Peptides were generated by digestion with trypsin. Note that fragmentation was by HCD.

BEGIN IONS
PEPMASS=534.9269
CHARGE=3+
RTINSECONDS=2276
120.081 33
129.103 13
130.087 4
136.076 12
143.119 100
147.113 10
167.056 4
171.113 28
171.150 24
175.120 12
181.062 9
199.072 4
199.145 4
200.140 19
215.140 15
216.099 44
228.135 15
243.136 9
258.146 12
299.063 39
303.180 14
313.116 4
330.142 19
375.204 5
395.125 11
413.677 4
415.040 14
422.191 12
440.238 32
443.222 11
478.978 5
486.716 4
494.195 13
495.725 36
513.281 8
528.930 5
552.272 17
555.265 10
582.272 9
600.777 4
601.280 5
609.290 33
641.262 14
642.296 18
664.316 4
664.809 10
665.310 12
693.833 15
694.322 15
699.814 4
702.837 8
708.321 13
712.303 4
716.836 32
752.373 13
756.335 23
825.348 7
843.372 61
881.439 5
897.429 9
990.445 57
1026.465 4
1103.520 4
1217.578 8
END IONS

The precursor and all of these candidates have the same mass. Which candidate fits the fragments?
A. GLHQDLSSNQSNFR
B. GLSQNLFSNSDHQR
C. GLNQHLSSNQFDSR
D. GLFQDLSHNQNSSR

B: GLSQNLFSNSDHQR. For the b and y ions, the match counts are 3 for A, 17 for B, 3 for C and 3 for D.

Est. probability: 99%
Annotated peaks:
immonium F: 120.081
a2: 143.119
b2: 171.113
y1: 175.120
int. NL-CO: 200.140
int. SQ: 216.099
int. NL: 228.135
b3: 258.146
y2: 303.180
int. SQN: 330.142
int. NLF: 375.204
y7-NH3++: 413.677
y7++: 422.191
y3: 440.238
y8-H2O++: 486.716
y8++: 495.725
prec-H2O+++: 528.930
y9++: 552.272
y4: 555.265
y10-NH3++: 600.777
y10-NH3++ iso1: 601.280
y10++: 609.290
y5: 642.296
y11-H2O++: 664.316
y11-NH3++: 664.809
y11-NH3++ iso1: 665.310
y12-NH3++: 708.321
y12++: 716.836
y6: 756.335
y7: 843.372
y8: 990.445
y9: 1103.520
y10: 1217.578